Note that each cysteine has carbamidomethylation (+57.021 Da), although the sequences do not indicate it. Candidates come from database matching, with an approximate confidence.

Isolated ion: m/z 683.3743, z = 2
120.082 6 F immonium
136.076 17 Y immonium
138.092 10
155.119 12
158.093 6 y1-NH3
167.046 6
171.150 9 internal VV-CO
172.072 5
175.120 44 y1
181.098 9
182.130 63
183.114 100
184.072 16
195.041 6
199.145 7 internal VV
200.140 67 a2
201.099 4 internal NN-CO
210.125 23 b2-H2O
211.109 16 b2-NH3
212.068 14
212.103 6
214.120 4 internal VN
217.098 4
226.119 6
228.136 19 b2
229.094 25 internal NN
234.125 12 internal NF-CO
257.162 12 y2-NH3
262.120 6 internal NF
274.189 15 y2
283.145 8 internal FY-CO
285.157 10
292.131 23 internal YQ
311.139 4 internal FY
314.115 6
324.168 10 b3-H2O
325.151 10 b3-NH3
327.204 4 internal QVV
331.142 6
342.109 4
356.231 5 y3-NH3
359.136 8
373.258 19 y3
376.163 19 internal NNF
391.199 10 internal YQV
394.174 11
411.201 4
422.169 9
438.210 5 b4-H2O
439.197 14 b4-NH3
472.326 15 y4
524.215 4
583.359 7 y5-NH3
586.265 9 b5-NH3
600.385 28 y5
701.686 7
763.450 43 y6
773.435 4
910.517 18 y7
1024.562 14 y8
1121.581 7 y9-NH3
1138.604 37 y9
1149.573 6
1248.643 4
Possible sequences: {"QVNNFYQVVVR": "high"}
Mods: none
Calculated mass: 1364.7201 Da
Matched intensity: 64%
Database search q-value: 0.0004
Protein match: Vitellogenic carboxypeptidase-like protein (MGAL_10B061848, A0A8B6DLG6)
Species: Mytilus galloprovincialis
Stretches of unproven order: Q1-V2

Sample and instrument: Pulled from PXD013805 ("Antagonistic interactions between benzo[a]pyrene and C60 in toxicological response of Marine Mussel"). The sample analysed here came from Mytilus galloprovincialis. Sample details: material: digestive gland. Protease: trypsin. Measured on LTQ Orbitrap Velos.